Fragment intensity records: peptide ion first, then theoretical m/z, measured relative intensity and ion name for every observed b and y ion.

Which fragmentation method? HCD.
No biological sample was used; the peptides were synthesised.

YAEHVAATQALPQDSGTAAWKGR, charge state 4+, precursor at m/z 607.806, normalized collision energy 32
232.140 = 5 y2
235.108 = 2 b2
360.235 = 4 y3
422.203 = 4 b8²⁺
423.733 = 1 y8²⁺
425.214 = 25 y12³⁺
467.249 = 3 y9²⁺
486.233 = 12 b9²⁺
501.209 = 2 b4
521.751 = 9 b10²⁺
524.762 = 6 y10²⁺
546.315 = 5 y4
588.791 = 10 y11²⁺
600.278 = 7 b5
617.352 = 4 y5
637.318 = 100 y12²⁺
671.315 = 6 b6
688.389 = 5 y6
693.860 = 7 y13²⁺
729.378 = 3 y14²⁺
742.352 = 9 b7
789.437 = 2 y7
843.400 = 5 b8
846.458 = 4 y8
933.490 = 8 y9
971.458 = 5 b9
1042.495 = 22 b10
1048.517 = 16 y10
1155.579 = 3 b11
1176.576 = 4 y11

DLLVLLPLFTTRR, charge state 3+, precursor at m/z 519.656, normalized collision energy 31
175.119 = 15 y1
229.118 = 48 b2
342.202 = 21 b3
445.764 = 31 y7²⁺
502.306 = 25 y8²⁺
558.848 = 84 y9²⁺
608.382 = 100 y10²⁺
664.924 = 94 y11²⁺
890.521 = 7 y7

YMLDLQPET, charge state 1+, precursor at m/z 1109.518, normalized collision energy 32
249.108 = 10 y2
295.111 = 90 b2
346.161 = 76 y3
408.195 = 23 b3
474.219 = 11 y4
523.222 = 100 b4
636.306 = 32 b5
764.365 = 20 b6

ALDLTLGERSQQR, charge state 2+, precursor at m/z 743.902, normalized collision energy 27
175.119 = 13 y1
300.155 = 8 b3
514.287 = 5 b5
518.268 = 5 y4
594.328 = 100 y10²⁺
651.842 = 7 y11²⁺
674.369 = 7 y5
813.435 = 4 b8
969.536 = 4 b9
1184.627 = 3 b11
1312.686 = 8 b12

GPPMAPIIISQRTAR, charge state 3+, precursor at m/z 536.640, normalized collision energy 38
155.081 = 28 b2
175.119 = 15 y1
246.156 = 2 y2
252.134 = 5 b3
347.204 = 3 y3
359.701 = 1 y6²⁺
383.175 = 1 b4
416.243 = 1 y7²⁺
454.212 = 2 b5
472.785 = 3 y8²⁺
503.305 = 1 y4
529.327 = 1 y9²⁺
577.854 = 51 y10²⁺
613.372 = 31 y11²⁺
631.358 = 1 b12²⁺
631.363 = 1 y5
678.893 = 21 y12²⁺
718.395 = 6 y6
727.419 = 100 y13²⁺
831.480 = 3 y7
944.564 = 3 y8
1057.648 = 1 y9
1154.700 = 5 y10
1225.738 = 1 y11
1356.778 = 1 y12

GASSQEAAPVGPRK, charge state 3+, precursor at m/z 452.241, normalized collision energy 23
129.066 = 18 b2
147.113 = 1 y1
216.098 = 6 b3
229.148 = 1 y4²⁺
303.130 = 1 b4
327.208 = 14 y6²⁺
362.727 = 3 y7²⁺
398.245 = 7 y8²⁺
400.267 = 1 y3
431.188 = 1 b5
457.288 = 5 y4
462.767 = 18 y9²⁺
526.796 = 21 y10²⁺
556.357 = 1 y5
570.312 = 30 y11²⁺
613.828 = 100 y12²⁺
631.268 = 1 b7
653.409 = 10 y6
702.305 = 1 b8
724.446 = 2 y7
795.484 = 2 y8
924.526 = 1 y9